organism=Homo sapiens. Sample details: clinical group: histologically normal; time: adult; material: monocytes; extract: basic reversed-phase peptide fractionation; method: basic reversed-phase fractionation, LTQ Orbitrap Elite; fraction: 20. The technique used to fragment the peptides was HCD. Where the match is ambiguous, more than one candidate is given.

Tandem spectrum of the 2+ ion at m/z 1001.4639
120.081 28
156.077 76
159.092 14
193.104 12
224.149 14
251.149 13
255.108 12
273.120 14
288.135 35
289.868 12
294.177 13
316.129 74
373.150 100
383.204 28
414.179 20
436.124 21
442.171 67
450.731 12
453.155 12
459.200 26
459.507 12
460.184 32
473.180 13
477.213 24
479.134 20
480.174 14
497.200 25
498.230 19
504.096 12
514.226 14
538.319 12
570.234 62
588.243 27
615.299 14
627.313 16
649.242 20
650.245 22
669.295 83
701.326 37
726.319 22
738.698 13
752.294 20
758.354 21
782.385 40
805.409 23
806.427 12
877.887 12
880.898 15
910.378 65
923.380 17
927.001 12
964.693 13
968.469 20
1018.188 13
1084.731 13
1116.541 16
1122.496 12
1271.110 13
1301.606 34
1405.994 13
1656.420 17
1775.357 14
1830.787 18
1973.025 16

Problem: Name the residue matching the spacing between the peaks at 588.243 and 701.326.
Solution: Between the peaks lies a gap of 113.083, matching leucine or isoleucine (L/I), for which the residue mass is 113.084.

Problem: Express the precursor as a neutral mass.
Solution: Multiplying (m/z − 1.00728) by 2 gives a neutral mass of 2000.913 Da.

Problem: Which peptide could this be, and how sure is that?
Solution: (pyro)-QGFGSQLGEFWLGNDNIH (confidence 0.90)

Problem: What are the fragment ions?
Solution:
y1 +H 156.08
y3 +NI 383.20
y4 +D 498.23
y6 +GN 669.30
y7 +L 782.39
y8 +W 968.47
y11 +GEF 1301.61
b3 +(pyro)-QGF 316.13
b4 +G 373.15
b5 +S 460.18
b6 +Q 588.24
b7 +L 701.33
b8 +G 758.35
y2-H2O 251.15
b5-H2O 442.17
b6-H2O 570.23
a3 288.14
int(GSQ-H2O) 255.11
int(GSQ) 273.12
imm(F) 120.08
imm(W) 159.09